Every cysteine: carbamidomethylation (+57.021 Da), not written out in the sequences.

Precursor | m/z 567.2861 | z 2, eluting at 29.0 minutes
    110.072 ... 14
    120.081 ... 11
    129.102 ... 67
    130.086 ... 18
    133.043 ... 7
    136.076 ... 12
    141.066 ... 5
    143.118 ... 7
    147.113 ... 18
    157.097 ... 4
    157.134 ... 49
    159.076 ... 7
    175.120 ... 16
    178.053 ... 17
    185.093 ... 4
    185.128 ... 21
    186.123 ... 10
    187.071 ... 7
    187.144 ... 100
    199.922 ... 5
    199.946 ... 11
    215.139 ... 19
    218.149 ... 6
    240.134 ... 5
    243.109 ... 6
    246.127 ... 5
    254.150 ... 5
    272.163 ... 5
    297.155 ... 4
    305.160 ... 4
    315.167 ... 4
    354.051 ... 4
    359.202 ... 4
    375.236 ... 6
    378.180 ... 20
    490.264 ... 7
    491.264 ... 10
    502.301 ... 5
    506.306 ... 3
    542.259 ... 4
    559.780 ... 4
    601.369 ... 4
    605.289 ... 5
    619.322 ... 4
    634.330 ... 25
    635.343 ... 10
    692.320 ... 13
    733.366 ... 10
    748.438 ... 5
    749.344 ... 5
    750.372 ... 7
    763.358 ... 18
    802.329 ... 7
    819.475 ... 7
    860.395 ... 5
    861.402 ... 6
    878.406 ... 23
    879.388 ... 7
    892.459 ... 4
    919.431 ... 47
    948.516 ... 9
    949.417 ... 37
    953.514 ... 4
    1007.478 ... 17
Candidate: TLGENQICAK
Confidence: 99%
Modified residues: only the fixed ones | Molecular formula: C46H80N14O17S | Mass error: +2.6 ppm | Bond coverage: 8 of 9 | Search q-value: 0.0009 | Source protein: Peptidase S1 domain-containing protein (GEV33_012543, A0A8J6L3E9) | Position in protein: 493-502 | Taxon: Tenebrio molitor | Measured neutral mass: 1132.558 Da
Fragment assignments:
129.102: y1-H2O
130.086: y1-NH3
133.043: Imm-C(cam)
147.113: y1
187.144: a2
215.139: b2
218.149: y2
254.150: b3-H2O
272.163: b3
378.180: y3
491.264: y4
619.322: y5
733.366: y6
919.431: y8
Likely interfering peptide: AIADASDDVTR/2 at m/z 567.27, with y1 175.120, b2 185.128, y3 375.236, y4 490.264, y5 605.289, y6 692.320, y7 763.358, y9 949.417

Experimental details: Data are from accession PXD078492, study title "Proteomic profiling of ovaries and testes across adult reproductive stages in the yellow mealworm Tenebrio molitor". Species: Tenebrio molitor. The sample: material: ovary; time: 1 days post-eclosion. The protease used was trypsin. Fragmentation: HCD; instrument: Q Exactive HF.